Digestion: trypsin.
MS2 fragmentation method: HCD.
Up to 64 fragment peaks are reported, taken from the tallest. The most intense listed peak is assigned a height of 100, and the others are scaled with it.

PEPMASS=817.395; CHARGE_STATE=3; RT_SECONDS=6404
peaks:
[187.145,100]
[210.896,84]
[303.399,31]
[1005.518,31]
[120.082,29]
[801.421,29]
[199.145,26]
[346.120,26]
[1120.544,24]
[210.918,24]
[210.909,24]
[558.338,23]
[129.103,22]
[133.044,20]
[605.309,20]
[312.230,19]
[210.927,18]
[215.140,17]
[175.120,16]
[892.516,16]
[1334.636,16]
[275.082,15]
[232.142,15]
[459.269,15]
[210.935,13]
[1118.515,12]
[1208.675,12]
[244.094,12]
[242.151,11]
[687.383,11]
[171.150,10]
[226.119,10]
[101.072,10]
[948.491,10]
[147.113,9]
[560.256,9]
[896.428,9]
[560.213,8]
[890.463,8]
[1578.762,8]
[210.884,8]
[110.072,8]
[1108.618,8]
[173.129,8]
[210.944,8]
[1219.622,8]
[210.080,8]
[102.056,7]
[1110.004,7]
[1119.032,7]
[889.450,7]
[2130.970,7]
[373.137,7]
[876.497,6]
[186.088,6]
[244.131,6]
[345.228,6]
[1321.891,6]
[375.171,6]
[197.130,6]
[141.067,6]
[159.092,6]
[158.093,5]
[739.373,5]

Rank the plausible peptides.
TIC[Carbamidomethyl]NAVDVDKDVDGFNEVNIGR
Posterior probability: 99%

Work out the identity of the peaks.
y1+ at 175.120, y2+ at 232.142, y3+ at 345.228, y4+ at 459.269, y5+ at 558.338, y6+ at 687.383, y7+ at 801.421, y8+ at 948.491, y9+ at 1005.518, y10+ at 1120.544, y11+ at 1219.622, y12+ at 1334.636, y16++ at 896.428, y20++ at 1118.515, b2+ at 215.140, b3+ at 375.171, b5+ at 560.256, y1-NH3+ at 158.093, b2-H2O+ at 197.130, a2+ at 187.145, int. NA at 186.088, int. NE at 244.094, int. DK at 244.131, int. C[Carbamidomethyl]N at 275.082, int. C[Carbamidomethyl]NA at 346.120, E immonium at 102.056, F immonium at 120.082, C(cam) immonium at 133.044

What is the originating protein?
Bifunctional methylenetetrahydrofolate dehydrogenase/cyclohydrolase, mitochondrial (Nmdmc, Q04448), residues 114 to 135.